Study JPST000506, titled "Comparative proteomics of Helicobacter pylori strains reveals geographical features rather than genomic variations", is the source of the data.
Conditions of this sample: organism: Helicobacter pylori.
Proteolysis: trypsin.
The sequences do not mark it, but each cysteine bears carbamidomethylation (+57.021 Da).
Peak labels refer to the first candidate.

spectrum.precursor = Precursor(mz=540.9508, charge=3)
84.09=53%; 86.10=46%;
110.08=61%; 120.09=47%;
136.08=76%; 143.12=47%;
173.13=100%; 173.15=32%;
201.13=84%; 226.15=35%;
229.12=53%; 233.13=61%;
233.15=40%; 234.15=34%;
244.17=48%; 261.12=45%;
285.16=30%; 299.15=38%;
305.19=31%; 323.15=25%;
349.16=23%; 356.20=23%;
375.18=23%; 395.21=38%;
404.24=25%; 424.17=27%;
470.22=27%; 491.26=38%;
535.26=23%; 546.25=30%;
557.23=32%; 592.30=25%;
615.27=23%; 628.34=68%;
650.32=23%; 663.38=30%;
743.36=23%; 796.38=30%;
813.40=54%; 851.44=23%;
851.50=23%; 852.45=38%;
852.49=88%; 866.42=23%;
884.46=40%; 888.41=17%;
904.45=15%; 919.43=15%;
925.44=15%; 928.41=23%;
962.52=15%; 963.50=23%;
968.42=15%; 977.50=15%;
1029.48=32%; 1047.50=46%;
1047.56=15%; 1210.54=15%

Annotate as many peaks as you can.
y3 +ASK at 305.19; y4 +V at 404.24; y5 +S at 491.26; y6 +H at 628.34; y8 +NA at 813.40; y9 +A at 884.46; y10 +Y at 1047.50; y11 +Y at 1210.54; b2 +SL at 201.13; y8-NH3 at 796.38; y9-H2O at 866.42; y10-H2O at 1029.48; b8-H2O at 904.45; b12-NH3²⁺ at 650.32; a2 at 173.13; p-NH3³⁺ at 535.26; int. NAH at 323.15

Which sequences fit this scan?
SLLPYYANAHSVASK
Reliability: 99%
Competing matches: none found

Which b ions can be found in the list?
b2.